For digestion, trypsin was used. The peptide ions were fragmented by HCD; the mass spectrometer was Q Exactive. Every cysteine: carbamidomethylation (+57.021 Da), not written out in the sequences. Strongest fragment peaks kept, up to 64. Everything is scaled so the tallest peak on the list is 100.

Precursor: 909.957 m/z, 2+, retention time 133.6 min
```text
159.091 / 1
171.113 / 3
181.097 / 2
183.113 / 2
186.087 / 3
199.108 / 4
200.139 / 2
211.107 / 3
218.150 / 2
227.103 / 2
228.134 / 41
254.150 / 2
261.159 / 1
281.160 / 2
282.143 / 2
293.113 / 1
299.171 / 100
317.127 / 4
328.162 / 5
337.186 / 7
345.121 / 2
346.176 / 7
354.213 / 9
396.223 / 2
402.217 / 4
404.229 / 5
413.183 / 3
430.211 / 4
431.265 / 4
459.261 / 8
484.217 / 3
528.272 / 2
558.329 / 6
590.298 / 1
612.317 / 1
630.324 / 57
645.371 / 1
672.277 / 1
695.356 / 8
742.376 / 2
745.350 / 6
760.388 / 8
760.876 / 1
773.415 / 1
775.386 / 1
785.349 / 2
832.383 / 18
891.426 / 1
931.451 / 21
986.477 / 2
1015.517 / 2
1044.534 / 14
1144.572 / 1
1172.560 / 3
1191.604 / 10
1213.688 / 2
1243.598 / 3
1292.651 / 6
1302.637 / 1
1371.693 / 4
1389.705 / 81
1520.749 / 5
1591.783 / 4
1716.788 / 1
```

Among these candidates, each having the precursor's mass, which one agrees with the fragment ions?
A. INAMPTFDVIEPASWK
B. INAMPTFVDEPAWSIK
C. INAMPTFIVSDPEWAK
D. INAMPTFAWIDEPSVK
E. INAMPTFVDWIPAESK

C; INAMPTFIVSDPEWAK.

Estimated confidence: very strong
Matched peaks: 218.150 (y2) | 404.229 (y3) | 630.324 (y5) | 745.350 (y6) | 832.383 (y7) | 931.451 (y8) | 1044.534 (y9) | 1191.604 (y10) | 1292.651 (y11) | 1389.705 (y12) | 695.356 (y12 2+) | 1520.749 (y13) | 760.876 (y13 2+) | 1591.783 (y14) | 228.134 (b2) | 299.171 (b3) | 430.211 (b4) | 775.386 (b7) | 612.317 (y5-H2O) | 1371.693 (y12-H2O) | 211.107 (b2-NH3) | 281.160 (b3-H2O) | 282.143 (b3-NH3) | 413.183 (b4-NH3) | 1172.560 (b11-NH3) | 200.139 (a2) | 402.217 (a4) | 171.113 (internal-PT-CO) | 181.097 (internal-PT-H2O) | 186.087 (internal-NA) | 199.108 (internal-PT) | 227.103 (internal-PE) | 261.159 (internal-FI) | 317.127 (internal-NAM) | 346.176 (internal-PTF) | 459.261 (internal-PTFI) | 484.217 (internal-PEWA) | 558.329 (internal-PTFIV) | 159.091 (imm W)